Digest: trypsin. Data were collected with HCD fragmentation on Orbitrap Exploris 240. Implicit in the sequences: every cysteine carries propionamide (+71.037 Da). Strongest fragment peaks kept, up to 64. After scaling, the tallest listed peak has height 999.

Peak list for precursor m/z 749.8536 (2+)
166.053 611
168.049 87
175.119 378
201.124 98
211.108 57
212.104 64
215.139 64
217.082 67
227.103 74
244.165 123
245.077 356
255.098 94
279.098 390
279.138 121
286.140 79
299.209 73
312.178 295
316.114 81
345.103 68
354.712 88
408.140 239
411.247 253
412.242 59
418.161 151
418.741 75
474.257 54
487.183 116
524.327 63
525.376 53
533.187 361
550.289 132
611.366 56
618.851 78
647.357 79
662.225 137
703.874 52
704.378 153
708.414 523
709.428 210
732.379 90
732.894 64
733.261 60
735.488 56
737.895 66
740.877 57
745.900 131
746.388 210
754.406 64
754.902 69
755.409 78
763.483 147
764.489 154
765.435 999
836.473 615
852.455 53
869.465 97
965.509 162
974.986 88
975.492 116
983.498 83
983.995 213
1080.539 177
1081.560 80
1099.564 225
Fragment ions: y1 (175.119), y2 (312.178), y3 (411.247), y4 (524.327), y5 (611.366), y6 (708.414), y6(2+) (354.712), y7 (765.435), y8 (852.455)
Assignment: [-17.0265]-QEYNESGPSIVHR, 90%
Modified residues: cyclisation to pyroglutamate on the N-terminus; Formula: C64H95N19O23; Theoretical neutral mass: 1497.6848 Da; Error: +5.2 ppm; Backbone bonds with an ion: 8 of 12; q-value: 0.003; Order not fixed by the main ion series: Q1-E5